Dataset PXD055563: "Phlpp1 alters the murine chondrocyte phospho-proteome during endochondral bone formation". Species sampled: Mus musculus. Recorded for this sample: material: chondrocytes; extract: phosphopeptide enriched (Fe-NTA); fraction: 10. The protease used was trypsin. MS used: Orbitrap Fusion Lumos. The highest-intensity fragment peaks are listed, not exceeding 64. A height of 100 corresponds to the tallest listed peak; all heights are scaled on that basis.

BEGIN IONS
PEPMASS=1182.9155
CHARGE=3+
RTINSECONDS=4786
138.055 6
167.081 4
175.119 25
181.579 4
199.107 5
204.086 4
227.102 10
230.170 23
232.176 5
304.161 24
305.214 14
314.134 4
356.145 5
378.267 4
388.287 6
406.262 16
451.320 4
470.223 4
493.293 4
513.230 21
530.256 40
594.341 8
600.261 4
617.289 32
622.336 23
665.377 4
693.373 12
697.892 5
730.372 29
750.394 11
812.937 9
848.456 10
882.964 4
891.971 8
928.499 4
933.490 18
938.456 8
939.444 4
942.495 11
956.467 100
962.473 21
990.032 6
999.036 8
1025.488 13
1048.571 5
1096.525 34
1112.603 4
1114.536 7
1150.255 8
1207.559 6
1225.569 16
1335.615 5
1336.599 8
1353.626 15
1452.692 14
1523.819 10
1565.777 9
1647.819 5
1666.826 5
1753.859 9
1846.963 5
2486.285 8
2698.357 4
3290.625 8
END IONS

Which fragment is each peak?
956.467 -> y8+, 530.256 -> y4+, 1096.525 -> y10-H3PO4+, 617.289 -> y5+, 730.372 -> y6+, 175.119 -> y1+, 304.161 -> y2+, 622.336 -> b3+, 962.473 -> b7+, 513.230 -> y4-NH3+, 933.490 -> b13-H2O++, 406.262 -> b1+, 1225.569 -> y11-H3PO4+, 1353.626 -> y12-H3PO4+, 1452.692 -> y13-H3PO4+, 305.214 -> tag ion, 1025.488 -> y9-H3PO4+, 693.373 -> b4+, 942.495 -> b13++, 750.394 -> b5+, 1523.819 -> b9+, 227.102 -> int(PE), 848.456 -> b11++, 1565.777 -> y14-H3PO4+, 1753.859 -> y16-H3PO4+, 812.937 -> b10++, 999.036 -> b14++, 594.341 -> a3+, 891.971 -> b12++, 938.456 -> y8-H2O+, 1150.255 -> parent-H3PO4+++, 990.032 -> b14-H2O++, 697.892 -> b8++, 1666.826 -> y15-H3PO4+, 1048.571 -> b15++, 356.145 -> int(PEE), 199.107 -> int(PE-CO), 600.261 -> y5-NH3+, 493.293 -> b2+, 665.377 -> a4+, 378.267 -> a1+, 1112.603 -> b16++, 939.444 -> y8-NH3+, 314.134 -> int(SPE), 470.223 -> y8-NH3++, 882.964 -> b12-H2O++

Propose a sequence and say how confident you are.
1) [TMTpro]-TSEAGPDK[TMTpro]ETASTLVQEAS[Phospho]PELSPEER: firm

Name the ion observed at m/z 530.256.
The ion at m/z 530.256 is y4+, corresponding to the last 4 residues (PEER), charge 1+.